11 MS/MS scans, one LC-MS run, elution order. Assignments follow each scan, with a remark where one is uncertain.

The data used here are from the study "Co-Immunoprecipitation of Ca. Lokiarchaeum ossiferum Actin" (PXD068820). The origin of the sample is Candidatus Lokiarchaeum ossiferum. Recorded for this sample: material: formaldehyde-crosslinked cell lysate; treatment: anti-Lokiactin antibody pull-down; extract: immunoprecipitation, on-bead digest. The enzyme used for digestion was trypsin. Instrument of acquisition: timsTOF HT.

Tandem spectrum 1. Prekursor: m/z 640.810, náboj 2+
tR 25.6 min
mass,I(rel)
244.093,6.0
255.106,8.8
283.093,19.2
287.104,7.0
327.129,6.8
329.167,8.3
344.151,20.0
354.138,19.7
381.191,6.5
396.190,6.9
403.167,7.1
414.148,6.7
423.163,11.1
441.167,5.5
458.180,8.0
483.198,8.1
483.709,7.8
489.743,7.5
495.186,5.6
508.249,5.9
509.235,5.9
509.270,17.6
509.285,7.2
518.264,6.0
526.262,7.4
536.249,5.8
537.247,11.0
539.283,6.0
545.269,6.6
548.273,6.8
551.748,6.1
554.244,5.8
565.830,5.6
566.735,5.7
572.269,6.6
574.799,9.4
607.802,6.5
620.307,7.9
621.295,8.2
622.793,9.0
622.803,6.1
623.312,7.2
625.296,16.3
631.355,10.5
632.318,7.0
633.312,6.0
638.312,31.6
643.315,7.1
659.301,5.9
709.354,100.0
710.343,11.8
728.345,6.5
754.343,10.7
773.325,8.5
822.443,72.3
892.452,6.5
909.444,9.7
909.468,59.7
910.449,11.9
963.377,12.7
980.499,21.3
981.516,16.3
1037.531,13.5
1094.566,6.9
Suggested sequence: no confident match

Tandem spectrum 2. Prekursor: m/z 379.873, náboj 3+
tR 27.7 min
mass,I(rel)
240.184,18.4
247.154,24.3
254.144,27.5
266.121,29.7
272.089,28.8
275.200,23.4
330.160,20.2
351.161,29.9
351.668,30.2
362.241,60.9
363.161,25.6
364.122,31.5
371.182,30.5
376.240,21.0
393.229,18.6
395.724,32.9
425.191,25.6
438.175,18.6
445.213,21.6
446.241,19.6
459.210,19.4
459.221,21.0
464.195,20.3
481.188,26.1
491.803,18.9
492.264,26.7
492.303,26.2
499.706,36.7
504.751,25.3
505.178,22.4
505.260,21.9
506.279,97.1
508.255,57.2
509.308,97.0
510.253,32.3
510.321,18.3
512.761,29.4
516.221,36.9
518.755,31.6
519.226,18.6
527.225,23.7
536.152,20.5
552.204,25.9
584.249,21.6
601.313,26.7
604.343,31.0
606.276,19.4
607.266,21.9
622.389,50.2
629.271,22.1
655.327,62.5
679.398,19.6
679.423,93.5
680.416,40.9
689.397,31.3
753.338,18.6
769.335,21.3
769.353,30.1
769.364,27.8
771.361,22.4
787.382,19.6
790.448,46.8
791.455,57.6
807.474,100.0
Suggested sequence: IGC(+57.02)QGLFSKK [probable]
Explained peaks: 807.474 y7, 509.308 y4, 679.423 y6, 362.241 y3, 622.389 y5, 790.448 y7-NH3, 516.221 b5, 395.724 y7-NH3²⁺, 512.761 y9²⁺, 446.241 internal-QGLF, 459.210 b4

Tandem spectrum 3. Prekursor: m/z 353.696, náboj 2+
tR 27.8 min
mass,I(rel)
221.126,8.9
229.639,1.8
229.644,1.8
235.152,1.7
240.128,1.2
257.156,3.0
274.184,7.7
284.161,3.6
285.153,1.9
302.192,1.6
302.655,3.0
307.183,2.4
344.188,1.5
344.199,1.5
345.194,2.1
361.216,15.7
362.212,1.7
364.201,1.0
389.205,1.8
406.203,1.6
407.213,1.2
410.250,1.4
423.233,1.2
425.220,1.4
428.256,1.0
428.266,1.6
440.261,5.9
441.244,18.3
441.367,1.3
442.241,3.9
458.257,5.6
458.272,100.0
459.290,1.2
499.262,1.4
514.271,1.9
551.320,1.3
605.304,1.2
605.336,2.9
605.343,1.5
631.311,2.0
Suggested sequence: no reliable match

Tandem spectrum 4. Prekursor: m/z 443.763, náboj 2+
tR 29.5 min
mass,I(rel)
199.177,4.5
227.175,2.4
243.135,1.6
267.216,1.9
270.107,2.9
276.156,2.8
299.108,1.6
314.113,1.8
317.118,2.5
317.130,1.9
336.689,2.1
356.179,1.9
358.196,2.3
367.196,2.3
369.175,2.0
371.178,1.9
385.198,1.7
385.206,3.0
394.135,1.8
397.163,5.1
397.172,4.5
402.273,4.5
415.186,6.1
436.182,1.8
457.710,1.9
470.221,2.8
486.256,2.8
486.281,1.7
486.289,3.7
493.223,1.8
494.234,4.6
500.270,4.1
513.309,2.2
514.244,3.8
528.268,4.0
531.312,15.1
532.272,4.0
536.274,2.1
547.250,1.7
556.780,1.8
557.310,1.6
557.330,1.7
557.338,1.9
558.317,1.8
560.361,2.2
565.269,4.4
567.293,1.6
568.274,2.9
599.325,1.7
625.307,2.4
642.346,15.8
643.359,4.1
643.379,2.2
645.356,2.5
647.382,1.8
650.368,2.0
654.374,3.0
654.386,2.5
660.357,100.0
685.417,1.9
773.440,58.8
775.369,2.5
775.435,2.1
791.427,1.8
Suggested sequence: LLEEGVVK [likely]
Explained peaks: 660.357 y6, 773.440 y7, 642.346 y6-H2O, 531.312 y5, 415.186 internal-EEGV, 402.273 y4, 199.177 a2, 385.206 internal-EGVV, 227.175 b2, 513.309 y5-H2O, 243.135 internal-LE

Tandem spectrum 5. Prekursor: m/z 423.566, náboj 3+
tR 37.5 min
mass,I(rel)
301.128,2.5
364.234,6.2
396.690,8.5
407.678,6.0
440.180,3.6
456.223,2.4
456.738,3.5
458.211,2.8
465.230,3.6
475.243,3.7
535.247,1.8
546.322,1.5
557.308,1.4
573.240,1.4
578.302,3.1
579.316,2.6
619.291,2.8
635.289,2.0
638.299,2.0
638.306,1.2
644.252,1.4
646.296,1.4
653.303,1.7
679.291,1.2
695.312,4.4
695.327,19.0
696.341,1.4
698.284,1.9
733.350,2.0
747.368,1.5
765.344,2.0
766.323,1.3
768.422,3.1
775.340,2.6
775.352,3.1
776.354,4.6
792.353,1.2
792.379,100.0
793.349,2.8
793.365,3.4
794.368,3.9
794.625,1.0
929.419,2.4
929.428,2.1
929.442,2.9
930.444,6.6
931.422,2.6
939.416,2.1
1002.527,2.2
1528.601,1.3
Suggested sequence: none found

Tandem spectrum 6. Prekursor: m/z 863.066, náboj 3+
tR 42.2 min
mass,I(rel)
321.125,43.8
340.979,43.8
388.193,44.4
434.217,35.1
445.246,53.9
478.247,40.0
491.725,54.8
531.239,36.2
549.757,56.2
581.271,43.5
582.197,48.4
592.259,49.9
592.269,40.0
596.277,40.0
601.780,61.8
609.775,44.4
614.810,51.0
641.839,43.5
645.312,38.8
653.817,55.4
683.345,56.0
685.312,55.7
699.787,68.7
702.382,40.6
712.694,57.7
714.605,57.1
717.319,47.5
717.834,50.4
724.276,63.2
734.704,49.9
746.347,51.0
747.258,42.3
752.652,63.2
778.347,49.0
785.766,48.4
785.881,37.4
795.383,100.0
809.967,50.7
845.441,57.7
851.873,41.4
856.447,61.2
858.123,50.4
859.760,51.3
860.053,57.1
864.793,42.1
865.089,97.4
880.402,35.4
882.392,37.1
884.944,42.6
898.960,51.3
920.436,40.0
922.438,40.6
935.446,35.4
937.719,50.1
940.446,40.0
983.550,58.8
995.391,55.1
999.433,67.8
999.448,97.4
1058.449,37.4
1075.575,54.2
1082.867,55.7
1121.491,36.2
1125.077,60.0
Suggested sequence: unknown

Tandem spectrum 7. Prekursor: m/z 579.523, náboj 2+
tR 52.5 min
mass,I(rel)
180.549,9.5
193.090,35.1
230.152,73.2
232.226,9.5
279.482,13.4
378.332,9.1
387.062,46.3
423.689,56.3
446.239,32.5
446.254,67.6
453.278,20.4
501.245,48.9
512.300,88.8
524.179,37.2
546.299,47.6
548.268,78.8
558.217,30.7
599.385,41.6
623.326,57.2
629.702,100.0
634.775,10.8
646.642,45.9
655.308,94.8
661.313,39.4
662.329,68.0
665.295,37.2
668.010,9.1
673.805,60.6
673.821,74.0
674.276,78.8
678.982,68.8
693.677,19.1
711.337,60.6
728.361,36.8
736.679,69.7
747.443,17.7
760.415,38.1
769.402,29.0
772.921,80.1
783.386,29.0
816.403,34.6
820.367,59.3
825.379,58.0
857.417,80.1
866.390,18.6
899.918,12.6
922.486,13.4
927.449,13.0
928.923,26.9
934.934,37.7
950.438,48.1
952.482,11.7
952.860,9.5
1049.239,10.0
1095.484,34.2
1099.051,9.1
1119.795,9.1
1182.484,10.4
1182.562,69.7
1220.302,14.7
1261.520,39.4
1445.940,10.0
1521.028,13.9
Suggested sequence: no reliable match

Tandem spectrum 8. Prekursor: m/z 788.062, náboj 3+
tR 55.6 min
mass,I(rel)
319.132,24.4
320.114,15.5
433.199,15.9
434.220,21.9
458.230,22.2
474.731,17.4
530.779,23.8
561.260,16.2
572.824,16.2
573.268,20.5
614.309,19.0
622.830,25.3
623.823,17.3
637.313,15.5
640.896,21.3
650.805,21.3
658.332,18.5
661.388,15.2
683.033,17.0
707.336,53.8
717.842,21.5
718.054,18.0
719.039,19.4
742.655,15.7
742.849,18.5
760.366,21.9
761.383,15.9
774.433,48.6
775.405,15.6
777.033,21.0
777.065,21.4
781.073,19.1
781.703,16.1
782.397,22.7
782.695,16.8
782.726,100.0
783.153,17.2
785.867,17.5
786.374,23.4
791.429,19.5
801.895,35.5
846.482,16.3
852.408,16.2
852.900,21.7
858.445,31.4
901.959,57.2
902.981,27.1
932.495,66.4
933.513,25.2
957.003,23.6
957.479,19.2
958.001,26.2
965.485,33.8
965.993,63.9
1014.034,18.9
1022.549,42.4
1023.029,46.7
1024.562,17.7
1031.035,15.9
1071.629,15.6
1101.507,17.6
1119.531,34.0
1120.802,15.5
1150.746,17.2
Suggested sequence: not identified

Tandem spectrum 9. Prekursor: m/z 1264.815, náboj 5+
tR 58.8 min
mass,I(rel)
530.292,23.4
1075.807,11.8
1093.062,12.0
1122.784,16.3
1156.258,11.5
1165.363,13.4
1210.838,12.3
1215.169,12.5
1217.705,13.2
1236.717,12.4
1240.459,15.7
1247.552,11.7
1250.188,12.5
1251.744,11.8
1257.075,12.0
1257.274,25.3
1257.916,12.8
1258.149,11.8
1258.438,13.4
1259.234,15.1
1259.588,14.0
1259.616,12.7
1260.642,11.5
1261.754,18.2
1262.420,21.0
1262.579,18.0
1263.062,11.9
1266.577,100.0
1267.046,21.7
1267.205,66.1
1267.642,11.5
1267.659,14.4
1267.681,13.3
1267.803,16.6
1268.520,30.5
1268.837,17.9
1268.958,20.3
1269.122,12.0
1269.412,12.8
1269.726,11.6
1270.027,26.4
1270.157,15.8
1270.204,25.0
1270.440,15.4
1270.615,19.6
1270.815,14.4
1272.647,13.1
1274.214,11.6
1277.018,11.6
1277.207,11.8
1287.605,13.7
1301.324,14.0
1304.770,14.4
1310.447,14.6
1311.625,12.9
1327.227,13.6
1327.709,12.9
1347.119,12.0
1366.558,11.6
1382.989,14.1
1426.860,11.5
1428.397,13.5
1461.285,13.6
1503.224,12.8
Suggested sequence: none found

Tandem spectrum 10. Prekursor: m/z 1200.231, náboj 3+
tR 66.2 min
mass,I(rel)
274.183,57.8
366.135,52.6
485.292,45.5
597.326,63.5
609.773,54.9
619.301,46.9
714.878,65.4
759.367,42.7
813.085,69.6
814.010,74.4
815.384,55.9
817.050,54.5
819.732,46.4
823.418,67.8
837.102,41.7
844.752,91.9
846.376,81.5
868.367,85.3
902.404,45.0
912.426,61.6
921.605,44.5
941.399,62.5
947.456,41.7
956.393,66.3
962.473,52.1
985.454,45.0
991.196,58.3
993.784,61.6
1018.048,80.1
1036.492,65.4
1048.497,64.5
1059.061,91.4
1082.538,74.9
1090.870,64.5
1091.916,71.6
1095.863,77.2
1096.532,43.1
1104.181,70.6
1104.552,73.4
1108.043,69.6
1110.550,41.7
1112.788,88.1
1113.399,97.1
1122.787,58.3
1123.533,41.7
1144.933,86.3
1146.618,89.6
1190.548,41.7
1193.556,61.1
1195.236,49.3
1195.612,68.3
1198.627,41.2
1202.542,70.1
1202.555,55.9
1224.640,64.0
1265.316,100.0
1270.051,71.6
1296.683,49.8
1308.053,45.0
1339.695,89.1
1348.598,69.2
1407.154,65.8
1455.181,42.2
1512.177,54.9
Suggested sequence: unassigned

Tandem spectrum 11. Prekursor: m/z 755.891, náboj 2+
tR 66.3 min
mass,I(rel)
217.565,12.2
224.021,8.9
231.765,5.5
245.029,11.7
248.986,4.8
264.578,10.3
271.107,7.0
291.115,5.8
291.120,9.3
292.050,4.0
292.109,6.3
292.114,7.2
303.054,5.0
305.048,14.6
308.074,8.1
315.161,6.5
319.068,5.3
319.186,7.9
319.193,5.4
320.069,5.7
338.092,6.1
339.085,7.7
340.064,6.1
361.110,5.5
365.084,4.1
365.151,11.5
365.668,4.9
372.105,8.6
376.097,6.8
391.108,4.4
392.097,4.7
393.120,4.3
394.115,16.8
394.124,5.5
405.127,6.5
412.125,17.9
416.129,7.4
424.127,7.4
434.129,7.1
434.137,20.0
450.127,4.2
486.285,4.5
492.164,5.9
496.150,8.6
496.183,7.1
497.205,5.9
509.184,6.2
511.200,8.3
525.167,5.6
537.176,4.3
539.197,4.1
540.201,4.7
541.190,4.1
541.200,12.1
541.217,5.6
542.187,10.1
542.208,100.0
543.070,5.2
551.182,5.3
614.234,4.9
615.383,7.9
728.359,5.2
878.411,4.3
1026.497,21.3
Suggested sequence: none found